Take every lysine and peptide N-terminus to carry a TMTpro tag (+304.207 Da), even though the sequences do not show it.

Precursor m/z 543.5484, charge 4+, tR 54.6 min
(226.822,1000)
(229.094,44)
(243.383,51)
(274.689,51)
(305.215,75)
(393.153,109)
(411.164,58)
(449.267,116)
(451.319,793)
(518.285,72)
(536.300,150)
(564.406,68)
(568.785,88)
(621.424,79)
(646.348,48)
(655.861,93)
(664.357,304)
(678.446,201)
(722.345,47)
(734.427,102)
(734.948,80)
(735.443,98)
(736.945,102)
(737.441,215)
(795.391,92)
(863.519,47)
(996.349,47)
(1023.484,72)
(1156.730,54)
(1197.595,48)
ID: GSSQMGGNIATNAGGIK
Match confidence: 99%
Modified residues: only the fixed ones
Formula: C78[13C]14H157N23[15N]4O30S
Mass error: -0.8 ppm
Matched intensity: 49%
Cleavages seen: 10 of 16
Neutral mass: 2170.164 Da
Stretches of unproven order: G1-S2, G6-N8, I9-T11, N12-A13
Assignments:
(226.822,1000) n/a
(229.094,44) int GGN
(243.383,51) n/a
(274.689,51) n/a
(305.215,75) tag ion
(393.153,109) n/a
(411.164,58) n/a
(449.267,116) b(2)
(451.319,793) y(1)
(518.285,72) b(3)-18
(536.300,150) b(3)
(564.406,68) y(2)
(568.785,88) n/a
(621.424,79) y(3)
(646.348,48) b(4)-18
(655.861,93) n/a
(664.357,304) b(4)
(678.446,201) y(4)
(722.345,47) n/a
(734.427,102) n/a
(734.948,80) n/a
(735.443,98) n/a
(736.945,102) n/a
(737.441,215) n/a
(795.391,92) b(5)
(863.519,47) y(6)
(996.349,47) n/a
(1023.484,72) b(8)
(1156.730,54) n/a
(1197.595,48) n/a

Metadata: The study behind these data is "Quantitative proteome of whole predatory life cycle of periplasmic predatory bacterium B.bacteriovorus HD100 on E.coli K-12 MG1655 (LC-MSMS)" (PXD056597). Sample organism: Bdellovibrio bacteriovorus HD100. Digest: trypsin. Spectrometer: Orbitrap Fusion Lumos.